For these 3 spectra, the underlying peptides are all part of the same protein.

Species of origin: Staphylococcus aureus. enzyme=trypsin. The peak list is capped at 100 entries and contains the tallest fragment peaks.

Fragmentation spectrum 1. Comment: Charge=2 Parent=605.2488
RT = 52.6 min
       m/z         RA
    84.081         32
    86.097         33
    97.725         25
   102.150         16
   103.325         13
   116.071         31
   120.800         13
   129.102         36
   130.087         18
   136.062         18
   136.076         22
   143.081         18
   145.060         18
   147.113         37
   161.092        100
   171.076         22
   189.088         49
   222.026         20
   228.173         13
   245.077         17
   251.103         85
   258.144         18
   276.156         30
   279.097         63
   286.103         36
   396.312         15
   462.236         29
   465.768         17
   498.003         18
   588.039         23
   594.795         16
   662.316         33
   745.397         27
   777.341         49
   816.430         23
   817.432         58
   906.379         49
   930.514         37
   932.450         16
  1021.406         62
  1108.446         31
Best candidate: TSDEDAEWEK
P(correct): 99%
Peak assignments: 161.092 is a(2); 1021.406 is y(8); 189.088 is b(2); 777.341 is y(6); 906.379 is y(7); 147.113 is y(1); 129.102 is y(1)-H2O; 286.103 is b(3)-H2O; 662.316 is y(5); 84.081 is immonium K-NH3; 1108.446 is y(9); 276.156 is y(2); 462.236 is y(3); 171.076 is b(2)-H2O; 130.087 is y(1)-NH3; 258.144 is y(2)-H2O; 245.077 is DE internal

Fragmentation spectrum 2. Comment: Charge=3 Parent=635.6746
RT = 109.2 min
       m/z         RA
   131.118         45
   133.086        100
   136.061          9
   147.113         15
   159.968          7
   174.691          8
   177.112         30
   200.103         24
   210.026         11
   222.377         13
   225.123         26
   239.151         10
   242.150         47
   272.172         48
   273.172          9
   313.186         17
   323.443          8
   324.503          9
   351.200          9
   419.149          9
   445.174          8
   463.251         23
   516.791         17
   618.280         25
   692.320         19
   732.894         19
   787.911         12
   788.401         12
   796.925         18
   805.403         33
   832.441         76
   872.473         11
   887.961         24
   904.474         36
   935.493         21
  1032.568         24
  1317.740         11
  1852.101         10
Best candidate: LQAQFDAVKVLNDTQSK
P(correct): 99%
Peak assignments: 832.441 is y(15)²⁺; 242.150 is b(2); 904.474 is y(8); 805.403 is y(7); 225.123 is b(2)-NH3; 200.103 is QA internal; 1032.568 is y(9); 887.961 is y(16)-NH3²⁺; 463.251 is y(4); 732.894 is y(13)²⁺; 692.320 is y(6); 796.925 is y(14)²⁺; 516.791 is y(9)²⁺; 313.186 is b(3); 147.113 is y(1); 788.401 is y(14)-NH3²⁺; 787.911 is y(14)-H2O²⁺

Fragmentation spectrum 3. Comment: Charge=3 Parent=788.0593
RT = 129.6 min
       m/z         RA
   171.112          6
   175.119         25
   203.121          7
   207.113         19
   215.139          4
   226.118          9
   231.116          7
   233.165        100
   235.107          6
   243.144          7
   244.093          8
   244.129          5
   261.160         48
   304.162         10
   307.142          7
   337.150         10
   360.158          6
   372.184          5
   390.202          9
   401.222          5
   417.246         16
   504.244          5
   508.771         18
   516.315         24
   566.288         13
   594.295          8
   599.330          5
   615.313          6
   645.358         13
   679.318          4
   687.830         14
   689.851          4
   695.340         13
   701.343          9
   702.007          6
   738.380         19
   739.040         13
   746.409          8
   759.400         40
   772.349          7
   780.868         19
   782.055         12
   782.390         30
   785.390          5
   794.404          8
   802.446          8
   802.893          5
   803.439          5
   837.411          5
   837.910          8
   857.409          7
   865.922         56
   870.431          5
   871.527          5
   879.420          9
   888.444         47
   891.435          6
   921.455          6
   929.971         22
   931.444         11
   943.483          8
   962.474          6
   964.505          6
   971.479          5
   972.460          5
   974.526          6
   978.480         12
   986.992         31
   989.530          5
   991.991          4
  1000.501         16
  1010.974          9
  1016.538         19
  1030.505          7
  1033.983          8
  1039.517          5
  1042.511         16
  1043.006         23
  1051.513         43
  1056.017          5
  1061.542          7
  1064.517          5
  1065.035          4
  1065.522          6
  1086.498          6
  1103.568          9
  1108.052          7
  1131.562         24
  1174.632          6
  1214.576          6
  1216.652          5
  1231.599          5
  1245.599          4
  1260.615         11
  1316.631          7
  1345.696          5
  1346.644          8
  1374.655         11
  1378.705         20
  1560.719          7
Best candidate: FLENKGLWNEDKENEVIER
P(correct): 99%
Peak assignments: 233.165 is a(2); 865.922 is y(14)²⁺; 261.160 is b(2); 888.444 is y(7); 1051.513 is y(17)²⁺; 759.400 is y(6); 986.992 is y(16)²⁺; 782.390 is p-NH3³⁺; 175.119 is y(1); 516.315 is y(4); 1131.562 is y(9); 1043.006 is y(17)-NH3²⁺; 929.971 is y(15)²⁺; 1016.538 is y(8); 780.868 is y(12)²⁺; 508.771 is y(8)²⁺; 417.246 is y(3); 1042.511 is y(17)-H2O²⁺; 687.830 is y(11)²⁺; 566.288 is y(9)²⁺; 739.040 is y(18)³⁺; 645.358 is y(5); 782.055 is p-H2O³⁺; 978.480 is y(16)-NH3²⁺; 1260.615 is y(10); 1374.655 is y(11); 304.162 is y(2); 701.343 is y(17)³⁺; 390.202 is b(3); 1346.644 is b(11); 802.446 is b(7); 244.093 is EN internal; 837.910 is y(13)²⁺+i; 1108.052 is y(18)²⁺; 1560.719 is y(12); 857.409 is y(14)-NH3²⁺; 243.144 is NK internal; 772.349 is y(12)-NH3²⁺; 171.112 is GL internal; 921.455 is y(15)-NH3²⁺; 615.313 is b(5)-NH3; 1214.576 is b(10)-NH3; 870.431 is y(7)-H2O; 837.411 is y(13)²⁺; 504.244 is b(4); 244.129 is DK internal; 679.318 is y(11)-NH3²⁺
Likely interfering peptide: LFANTVIEEYSYK/2 at m/z 788.90, with 931.444 is y(7); 1030.505 is y(8); 1245.599 is y(10); 1316.631 is y(11)

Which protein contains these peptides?
Pyruvate dehydrogenase E1 component subunit alpha (pdhA, P60089).

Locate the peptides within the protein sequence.
LQAQFDAVKVLNDTQSK (5-21), TSDEDAEWEK (285-294), FLENKGLWNEDKENEVIER (304-322).

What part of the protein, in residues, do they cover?
12% of the sequence (46 out of 370 residues).